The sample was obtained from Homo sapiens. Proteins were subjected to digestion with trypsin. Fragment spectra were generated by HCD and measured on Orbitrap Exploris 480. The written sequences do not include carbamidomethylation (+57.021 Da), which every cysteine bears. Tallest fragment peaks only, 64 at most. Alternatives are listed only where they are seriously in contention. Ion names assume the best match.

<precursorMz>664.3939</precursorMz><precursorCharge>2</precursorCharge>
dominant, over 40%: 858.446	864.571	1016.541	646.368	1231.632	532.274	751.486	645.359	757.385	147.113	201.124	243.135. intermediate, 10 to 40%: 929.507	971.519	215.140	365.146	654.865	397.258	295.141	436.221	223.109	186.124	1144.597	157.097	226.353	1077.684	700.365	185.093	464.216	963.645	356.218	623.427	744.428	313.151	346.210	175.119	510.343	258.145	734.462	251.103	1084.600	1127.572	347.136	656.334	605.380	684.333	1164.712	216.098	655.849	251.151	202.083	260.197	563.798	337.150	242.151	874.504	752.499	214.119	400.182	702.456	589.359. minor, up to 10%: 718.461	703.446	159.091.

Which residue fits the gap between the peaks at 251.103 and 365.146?
The match is asparagine (N): gap 114.043, residue mass 114.043.

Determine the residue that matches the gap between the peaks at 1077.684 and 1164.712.
The match is serine (S): gap 87.028, residue mass 87.032.

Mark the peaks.
147.11 y1; 260.20 y2; 397.26 y3; 510.34 y4; 623.43 y5; 751.49 y6; 864.57 y7; 963.65 y8; 1077.68 y9; 1164.71 y10; 251.10 b2; 365.15 b3; 464.22 b4; 734.46 y6-NH3; 347.14 b3-H2O; 223.11 a2; 337.15 a3; 436.22 a4

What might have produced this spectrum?
YSNVIQLLHIK
ID confidence: 99%

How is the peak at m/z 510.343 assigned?
The ion at m/z 510.343 is y4, corresponding to the last 4 residues (LHIK), charge 1+.

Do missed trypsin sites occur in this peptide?
Zero missed sites.

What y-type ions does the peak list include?
y1, y2, y3, y4, y5, y6, y7, y8, y9 and y10.